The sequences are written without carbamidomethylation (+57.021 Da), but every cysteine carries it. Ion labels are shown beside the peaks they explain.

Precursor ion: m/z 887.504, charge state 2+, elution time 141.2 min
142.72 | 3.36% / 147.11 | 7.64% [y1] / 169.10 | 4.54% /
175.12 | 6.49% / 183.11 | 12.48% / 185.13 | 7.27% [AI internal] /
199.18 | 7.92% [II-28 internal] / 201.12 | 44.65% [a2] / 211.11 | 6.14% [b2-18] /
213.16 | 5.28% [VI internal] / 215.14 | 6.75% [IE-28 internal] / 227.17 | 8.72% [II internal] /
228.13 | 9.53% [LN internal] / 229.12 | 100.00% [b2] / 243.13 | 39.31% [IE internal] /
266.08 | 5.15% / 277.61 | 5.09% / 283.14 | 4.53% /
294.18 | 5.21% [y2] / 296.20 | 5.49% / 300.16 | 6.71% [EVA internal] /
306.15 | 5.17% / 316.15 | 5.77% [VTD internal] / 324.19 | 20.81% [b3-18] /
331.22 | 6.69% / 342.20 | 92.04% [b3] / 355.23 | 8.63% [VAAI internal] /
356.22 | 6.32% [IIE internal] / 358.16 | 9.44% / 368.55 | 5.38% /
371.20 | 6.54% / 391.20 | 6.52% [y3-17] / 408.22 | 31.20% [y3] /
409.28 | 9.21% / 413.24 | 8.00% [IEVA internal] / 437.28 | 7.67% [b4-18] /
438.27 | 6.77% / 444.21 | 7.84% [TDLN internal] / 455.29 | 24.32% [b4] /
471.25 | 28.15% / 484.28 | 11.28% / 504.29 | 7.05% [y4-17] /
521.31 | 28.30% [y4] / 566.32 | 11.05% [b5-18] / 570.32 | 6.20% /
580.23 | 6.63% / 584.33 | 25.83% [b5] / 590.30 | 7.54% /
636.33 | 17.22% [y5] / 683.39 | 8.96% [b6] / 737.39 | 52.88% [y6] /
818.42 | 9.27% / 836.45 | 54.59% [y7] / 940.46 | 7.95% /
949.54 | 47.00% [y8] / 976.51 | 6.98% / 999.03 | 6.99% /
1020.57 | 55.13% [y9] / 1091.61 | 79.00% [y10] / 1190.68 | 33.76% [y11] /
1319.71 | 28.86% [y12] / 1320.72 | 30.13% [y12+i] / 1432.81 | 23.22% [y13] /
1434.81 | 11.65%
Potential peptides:
* EVIIEVAAIVTDLNFK (99%)
Modifications: none | Theoretical neutral mass: 1772.9924 Da | Bonds covered: 14 of 15 | Observed mass: 1772.993 Da

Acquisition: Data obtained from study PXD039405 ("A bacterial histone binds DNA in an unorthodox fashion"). The sample: organism: Bdellovibrio bacteriovorus; material: cells; extract: whole cell extract; method: Q Exactive, HCD, 120 min gradient. The peptides come from proteins digested with trypsin. Acquired with HCD fragmentation.